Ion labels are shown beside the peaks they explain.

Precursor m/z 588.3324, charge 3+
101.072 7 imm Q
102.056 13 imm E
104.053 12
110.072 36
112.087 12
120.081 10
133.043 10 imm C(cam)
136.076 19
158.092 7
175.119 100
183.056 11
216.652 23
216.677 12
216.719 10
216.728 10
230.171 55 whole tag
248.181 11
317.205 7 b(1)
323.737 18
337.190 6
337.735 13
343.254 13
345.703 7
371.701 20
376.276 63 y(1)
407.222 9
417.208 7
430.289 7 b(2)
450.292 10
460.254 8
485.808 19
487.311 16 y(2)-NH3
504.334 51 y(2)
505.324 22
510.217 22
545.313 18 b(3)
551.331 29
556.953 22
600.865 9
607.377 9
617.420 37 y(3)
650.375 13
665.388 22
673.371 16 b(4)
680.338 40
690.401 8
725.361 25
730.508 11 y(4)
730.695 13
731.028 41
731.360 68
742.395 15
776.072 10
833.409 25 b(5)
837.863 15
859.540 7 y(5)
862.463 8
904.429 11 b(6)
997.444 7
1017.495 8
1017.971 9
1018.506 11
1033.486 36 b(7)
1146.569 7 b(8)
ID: [+229.1629]-SLDQC[+57.0215]AEILQK[+229.1629]
Chance of being right: 99%
Elemental formula: C70[13C]8H133N17[15N]2O24S
Calculated monoisotopic mass: 1761.9701 Da
Share of listed intensity explained: 32%
Bonds covered: 10 of 10
Protein's organism: Rattus norvegicus
Neutral mass: 1761.975 Da
Order not fixed by the main ion series: none

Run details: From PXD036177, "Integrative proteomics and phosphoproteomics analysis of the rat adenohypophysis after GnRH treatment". Derived from Rattus norvegicus. Cleavage enzyme: trypsin. The measurements used Q Exactive HF as the mass spectrometer and HCD for fragmentation.